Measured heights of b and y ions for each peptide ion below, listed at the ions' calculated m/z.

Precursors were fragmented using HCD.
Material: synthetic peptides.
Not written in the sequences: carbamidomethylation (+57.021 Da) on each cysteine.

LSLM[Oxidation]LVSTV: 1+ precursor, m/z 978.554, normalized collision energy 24
314.207 1 b(3)
405.234 1 y(4)
461.243 24 b(4)
518.318 4 y(5)
574.327 35 b(5)
665.354 6 y(6)
673.395 100 b(6)
760.427 20 b(7)
778.438 4 y(7)
861.475 16 b(8)

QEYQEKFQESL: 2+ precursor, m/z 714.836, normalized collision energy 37
132.102 69 y(1)
219.134 76 y(2)
258.108 100 b(2)
348.177 5 y(3)
421.172 69 b(3)
476.235 3 y(4)
477.222 4 b(7)^2
623.304 2 y(5)
649.288 3 b(10)^2
751.398 20 y(6)
806.368 4 b(6)
880.441 13 y(7)
953.436 18 b(7)
1008.500 4 y(8)
1171.563 6 y(9)

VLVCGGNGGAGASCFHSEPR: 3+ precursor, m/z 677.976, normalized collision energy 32
175.119 14 y(1)
213.160 100 b(2)
272.172 64 y(2)
312.228 10 b(3)
313.156 8 y(5)^2
401.214 6 y(3)
472.259 6 b(4)
488.246 22 y(4)
529.280 15 b(5)
574.251 23 y(10)^2
609.770 14 y(11)^2
625.305 20 y(5)
638.280 15 y(12)^2
666.791 28 y(13)^2
723.813 9 y(14)^2
752.323 17 y(15)^2
780.834 51 y(16)^2
860.849 58 y(17)^2
910.384 23 y(18)^2
932.404 13 y(7)
966.926 4 y(19)^2
1019.436 31 y(8)
1090.474 8 y(9)
1147.495 26 y(10)
1218.532 5 y(11)
1275.553 9 y(12)
1332.575 9 y(13)

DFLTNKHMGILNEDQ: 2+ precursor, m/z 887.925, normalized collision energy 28
147.076 100 y(1)
262.103 17 y(2)
263.103 33 b(2)
376.187 11 b(3)
505.189 14 y(4)
692.856 15 b(12)^2
756.877 14 y(13)^2
757.377 48 b(13)^2
814.891 70 b(14)^2
830.412 25 y(14)^2
856.431 27 b(7)
1157.577 22 b(10)

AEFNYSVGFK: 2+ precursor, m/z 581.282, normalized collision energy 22
147.113 8 y(1)
201.087 100 b(2)
294.181 4 y(2)
348.155 13 b(3)
350.687 1 y(6)^2
351.203 19 y(3)
407.708 1 y(7)^2
450.271 7 y(4)
462.198 6 b(4)
481.243 63 y(8)^2
537.303 26 y(5)
545.764 7 y(9)^2
625.262 5 b(5)
700.366 23 y(6)
712.294 1 b(6)
811.362 1 b(7)
814.409 31 y(7)
868.384 1 b(8)
961.478 81 y(8)
1015.452 1 b(9)
1090.520 2 y(9)

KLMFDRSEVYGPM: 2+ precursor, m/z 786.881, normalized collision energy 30
150.058 2 y(1)
242.186 5 b(2)
247.111 100 y(2)
304.133 45 y(3)
373.227 5 b(3)
467.196 7 y(4)
504.253 9 b(8)^2
553.787 8 b(9)^2
635.318 14 b(10)^2
635.322 14 b(5)
663.829 12 b(11)^2
712.356 9 b(12)^2
938.440 6 y(8)
1007.498 17 b(8)
1053.467 6 y(9)
1106.566 24 b(9)
1200.535 14 y(10)
1269.630 28 b(10)
1326.651 29 b(11)
1331.576 23 y(11)
1444.660 9 y(12)

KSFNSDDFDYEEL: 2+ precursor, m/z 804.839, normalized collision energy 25
132.102 27 y(1)
261.145 36 y(2)
390.187 11 y(3)
477.246 12 b(4)
528.717 18 b(9)^2
610.249 8 b(10)^2
674.770 21 b(11)^2
679.305 13 b(6)
739.291 22 b(12)^2
794.332 17 b(7)
941.400 19 b(8)
1056.427 100 b(9)
1219.490 53 b(10)
1348.533 57 b(11)
1477.575 17 b(12)